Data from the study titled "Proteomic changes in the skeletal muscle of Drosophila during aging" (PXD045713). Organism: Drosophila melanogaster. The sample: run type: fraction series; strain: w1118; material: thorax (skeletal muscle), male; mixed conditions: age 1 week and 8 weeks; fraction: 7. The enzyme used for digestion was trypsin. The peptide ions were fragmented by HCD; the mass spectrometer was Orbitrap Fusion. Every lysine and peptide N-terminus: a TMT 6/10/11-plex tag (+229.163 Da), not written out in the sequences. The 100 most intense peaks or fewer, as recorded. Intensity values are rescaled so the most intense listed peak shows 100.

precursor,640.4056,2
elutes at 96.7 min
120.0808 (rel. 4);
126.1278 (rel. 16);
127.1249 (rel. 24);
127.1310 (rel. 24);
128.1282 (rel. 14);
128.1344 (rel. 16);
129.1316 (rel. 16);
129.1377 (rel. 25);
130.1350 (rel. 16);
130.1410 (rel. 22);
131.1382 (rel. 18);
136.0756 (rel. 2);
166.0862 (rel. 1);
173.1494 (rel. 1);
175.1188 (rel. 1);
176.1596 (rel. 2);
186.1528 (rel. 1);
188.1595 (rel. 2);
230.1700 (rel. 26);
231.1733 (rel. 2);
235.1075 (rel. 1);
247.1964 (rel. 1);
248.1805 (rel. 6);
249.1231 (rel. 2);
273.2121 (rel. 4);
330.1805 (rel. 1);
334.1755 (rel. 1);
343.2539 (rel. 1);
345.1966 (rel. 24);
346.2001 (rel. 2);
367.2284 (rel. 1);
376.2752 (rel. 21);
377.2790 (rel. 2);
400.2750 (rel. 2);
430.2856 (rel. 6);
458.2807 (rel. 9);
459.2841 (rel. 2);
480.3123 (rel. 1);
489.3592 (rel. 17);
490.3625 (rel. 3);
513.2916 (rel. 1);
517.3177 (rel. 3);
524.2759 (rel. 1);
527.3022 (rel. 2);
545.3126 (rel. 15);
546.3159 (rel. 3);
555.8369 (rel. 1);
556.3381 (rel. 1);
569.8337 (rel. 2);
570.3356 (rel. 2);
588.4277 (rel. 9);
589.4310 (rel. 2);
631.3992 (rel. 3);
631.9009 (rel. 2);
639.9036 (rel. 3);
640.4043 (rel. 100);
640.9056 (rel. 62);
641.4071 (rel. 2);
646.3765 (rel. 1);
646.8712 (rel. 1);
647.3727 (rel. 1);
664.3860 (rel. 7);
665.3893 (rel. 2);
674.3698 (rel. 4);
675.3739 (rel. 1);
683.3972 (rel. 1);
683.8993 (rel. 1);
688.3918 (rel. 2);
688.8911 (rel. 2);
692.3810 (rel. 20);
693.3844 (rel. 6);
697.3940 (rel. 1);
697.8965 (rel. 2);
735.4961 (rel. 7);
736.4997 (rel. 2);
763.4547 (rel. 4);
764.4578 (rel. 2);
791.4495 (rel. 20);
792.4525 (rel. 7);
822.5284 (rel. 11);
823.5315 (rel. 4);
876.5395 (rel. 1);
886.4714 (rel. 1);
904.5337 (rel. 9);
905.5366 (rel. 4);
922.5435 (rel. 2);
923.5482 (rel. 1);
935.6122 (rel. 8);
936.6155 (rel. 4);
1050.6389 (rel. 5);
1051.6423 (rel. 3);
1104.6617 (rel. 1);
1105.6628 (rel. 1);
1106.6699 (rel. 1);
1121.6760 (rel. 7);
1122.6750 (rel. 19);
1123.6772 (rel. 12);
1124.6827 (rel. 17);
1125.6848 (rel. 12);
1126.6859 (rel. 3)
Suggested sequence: DLSFVLK
Est. probability: 99%
Monoisotopic mass: 1278.7953 Da
Precursor error: +1.0 ppm
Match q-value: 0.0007
Peak assignments: 640.4043 precursor^2+, 640.9056 precursor^2+ isotope, 230.1700 tag ion, 129.1377 reporter ion, 127.1310 reporter ion, 345.1966 b1, 127.1249 reporter ion, 130.1410 reporter ion, 376.2752 y1, 692.3810 b4, 791.4495 b5, 131.1382 reporter ion, 489.3592 y2, 126.1278 reporter ion, 128.1344 reporter ion, 130.1350 reporter ion, 129.1316 reporter ion, 545.3126 b3, 128.1282 reporter ion, 822.5284 y5, 588.4277 y3, 904.5337 b6, 458.2807 b2, 935.6122 y6, 792.4525 b5 isotope, 664.3860 a4, 735.4961 y4, 430.2856 a2, 693.3844 b4 isotope, 763.4547 a5, 120.0808 imm(F), 674.3698 b4-H2O, 823.5315 y5 isotope, 905.5366 b6 isotope, 936.6155 y6 isotope, 631.3992 precursor-H2O^2+, 490.3625 y2 isotope, 517.3177 a3, 546.3159 b3 isotope, 736.4997 y4 isotope, 641.4071 precursor^2+ 2nd isotope, 346.2001 b1 isotope, 377.2790 y1 isotope, 527.3022 b3-H2O, 589.4310 y3 isotope, 665.3893 a4 isotope, 231.1733 tag ion isotope, 459.2841 b2 isotope, 631.9009 precursor-H2O^2+ isotope, 764.4578 a5 isotope, 675.3739 b4-H2O isotope, 235.1075 internal-SF, 334.1755 internal-SFV, 876.5395 a6